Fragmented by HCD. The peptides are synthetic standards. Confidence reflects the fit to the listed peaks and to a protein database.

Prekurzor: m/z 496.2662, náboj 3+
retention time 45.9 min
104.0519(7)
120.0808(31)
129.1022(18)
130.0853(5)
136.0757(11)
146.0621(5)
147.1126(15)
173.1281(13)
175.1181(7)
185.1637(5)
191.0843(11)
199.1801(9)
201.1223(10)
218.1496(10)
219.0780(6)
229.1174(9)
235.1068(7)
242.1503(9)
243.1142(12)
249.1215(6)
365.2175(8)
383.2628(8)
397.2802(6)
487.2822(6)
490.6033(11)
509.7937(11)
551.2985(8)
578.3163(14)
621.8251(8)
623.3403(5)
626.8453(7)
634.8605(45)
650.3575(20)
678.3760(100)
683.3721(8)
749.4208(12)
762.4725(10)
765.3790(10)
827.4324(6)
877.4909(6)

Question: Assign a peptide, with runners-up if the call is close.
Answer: {"MSLYRSVVWFAK": "99%"}

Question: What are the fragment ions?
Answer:
104.0519  immonium M
120.0808  immonium F
129.1022  y1-H2O+
130.0853  y1-NH3+
136.0757  immonium Y
147.1126  y1+
191.0843  a2+
201.1223  y2-NH3+
218.1496  y2+
219.0780  b2+
365.2175  y3+
551.2985  y4+
578.3163  y9++
634.8605  y10++
650.3575  y5+
678.3760  y11++

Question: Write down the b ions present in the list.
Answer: b2.

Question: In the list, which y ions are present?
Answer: y1, y2, y3, y4, y5, y9, y10 and y11.

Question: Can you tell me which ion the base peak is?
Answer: The signal at m/z 678.3760 corresponds to y11++, namely the last 11 residues (SLYRSVVWFAK), charge 2+.